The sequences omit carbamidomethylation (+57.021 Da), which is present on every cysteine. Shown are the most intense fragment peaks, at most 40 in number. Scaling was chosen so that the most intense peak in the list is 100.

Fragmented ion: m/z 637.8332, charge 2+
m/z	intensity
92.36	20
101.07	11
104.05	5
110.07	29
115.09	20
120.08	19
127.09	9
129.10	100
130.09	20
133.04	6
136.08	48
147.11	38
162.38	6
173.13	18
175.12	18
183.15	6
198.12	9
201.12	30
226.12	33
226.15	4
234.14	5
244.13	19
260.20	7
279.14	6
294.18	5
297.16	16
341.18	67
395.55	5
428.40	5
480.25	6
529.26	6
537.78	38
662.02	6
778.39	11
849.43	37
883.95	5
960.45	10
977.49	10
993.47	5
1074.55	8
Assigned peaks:
- y1 +K, 147.11
- y2 +I, 260.20
- y6, 778.39
- y7 +A, 849.43
- y8 +Q, 977.49
- y9 +P, 1074.55
- y9++, 537.78
- b2 +LS, 201.12
- y1-H2O, 129.10
- y1-NH3, 130.09
- y8-NH3, 960.45
- y9-NH3++, 529.26
- b5-NH3, 480.25
- a2, 173.13
- int PQA, 297.16
- immonium Q, 101.07
- immonium M, 104.05
- immonium C(cam), 133.04
Likeliest peptide: LSPQAMNCIIK
Estimated confidence: almost certain, 99%
Modifications: only the fixed ones
Molecular formula: C54H95N15O16S2
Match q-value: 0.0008

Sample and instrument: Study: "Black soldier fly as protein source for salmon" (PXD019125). Sample organism: Salmo salar. The sample: material: skin mucus; time: 7 weeks of feeding. The digestion used trypsin. The fragmentation method was HCD, and the measurements were made on Q Exactive.